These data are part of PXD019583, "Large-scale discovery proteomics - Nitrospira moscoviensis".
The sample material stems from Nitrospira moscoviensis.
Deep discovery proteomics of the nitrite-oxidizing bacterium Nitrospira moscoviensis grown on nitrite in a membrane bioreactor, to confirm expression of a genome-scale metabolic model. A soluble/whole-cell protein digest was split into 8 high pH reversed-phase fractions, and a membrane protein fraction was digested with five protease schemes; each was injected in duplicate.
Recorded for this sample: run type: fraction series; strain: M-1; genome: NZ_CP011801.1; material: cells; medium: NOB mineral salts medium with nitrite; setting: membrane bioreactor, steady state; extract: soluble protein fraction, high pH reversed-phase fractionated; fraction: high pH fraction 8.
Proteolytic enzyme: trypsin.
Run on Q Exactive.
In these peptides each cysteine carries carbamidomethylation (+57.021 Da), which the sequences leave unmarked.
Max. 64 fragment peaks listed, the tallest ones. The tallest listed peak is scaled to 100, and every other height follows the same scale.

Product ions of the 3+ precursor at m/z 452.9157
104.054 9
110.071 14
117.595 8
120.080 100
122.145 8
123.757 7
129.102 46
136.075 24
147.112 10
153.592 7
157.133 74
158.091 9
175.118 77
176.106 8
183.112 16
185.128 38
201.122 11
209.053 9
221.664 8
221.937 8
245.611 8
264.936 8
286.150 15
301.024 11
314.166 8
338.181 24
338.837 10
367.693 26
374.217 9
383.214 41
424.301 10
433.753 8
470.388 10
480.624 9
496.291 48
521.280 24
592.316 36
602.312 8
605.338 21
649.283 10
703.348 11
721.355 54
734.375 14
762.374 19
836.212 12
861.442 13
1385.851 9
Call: FTDRELVIAHR
Est. probability: 0.99
Formula: C60H97N19O17; Monoisotopic mass: 1355.7310 Da; Error: -4.2 ppm; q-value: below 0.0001; Protein match: UvrABC system protein A (uvrA, A0A0K2G7P1); Taxon: Nitrospira moscoviensis; Residues the ladder does not order: T2-E5, A9-H10
Marked peaks:
120.080,immonium F
175.118,y1
496.291,y4
383.214,y3
605.338,y10++
762.374,b6
110.071,immonium H
734.375,a6
861.442,b7
649.283,b5
158.091,y1-NH3